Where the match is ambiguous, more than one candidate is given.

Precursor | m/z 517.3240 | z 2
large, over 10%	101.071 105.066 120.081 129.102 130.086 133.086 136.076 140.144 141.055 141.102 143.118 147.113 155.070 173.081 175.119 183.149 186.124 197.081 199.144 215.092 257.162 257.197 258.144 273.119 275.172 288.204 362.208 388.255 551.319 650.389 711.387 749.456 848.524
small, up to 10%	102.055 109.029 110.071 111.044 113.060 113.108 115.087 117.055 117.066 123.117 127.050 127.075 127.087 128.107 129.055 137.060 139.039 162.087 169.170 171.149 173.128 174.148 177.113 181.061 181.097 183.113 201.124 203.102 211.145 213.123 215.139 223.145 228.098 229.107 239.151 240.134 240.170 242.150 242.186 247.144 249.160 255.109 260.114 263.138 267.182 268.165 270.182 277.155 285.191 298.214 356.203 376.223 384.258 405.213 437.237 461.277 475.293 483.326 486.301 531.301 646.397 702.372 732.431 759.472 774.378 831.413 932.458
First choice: [Carbamidomethyl]-KVVVYLQK, 85%
PTMs: carbamidomethylation on the N-terminus
Molecular formula: C49H84N12O12
Theoretical neutral mass: 1032.6332 Da
Share of listed intensity explained: 43%
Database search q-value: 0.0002
Protein match: Dipeptidyl peptidase 1 (CTSC, P53634)
Protein positions: 63-70
Protein's organism: Homo sapiens
Order not shown by the fragments: none
Assignments:
147.113: y1 +K
275.172: y2 +Q
388.255: y3 +L
551.319: y4 +Y
650.389: y5 +V
749.456: y6 +V
848.524: y7 +V
186.124: b1 +[Carbamidomethyl]-K
285.191: b2 +V
384.258: b3 +V
483.326: b4 +V
646.397: b5 +Y
759.472: b6 +L
129.102: y1-18
130.086: y1-17
257.162: y2-18
258.144: y2-17
732.431: y6-17
267.182: b2-18
268.165: b2-17
257.197: a2
298.214: int VVV
362.208: int VVY
376.223: int VYL
405.213: int YLQ
461.277: int VVVY
475.293: int VVYL
101.071: Q immonium
136.076: Y immonium

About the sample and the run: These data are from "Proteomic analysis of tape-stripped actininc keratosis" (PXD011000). Biological source: Homo sapiens. Sample conditions: material: skin stratum corneum (tape strip); clinical group: normal skin. Protein cleavage by trypsin. Instrument: Q Exactive; fragmentation: HCD.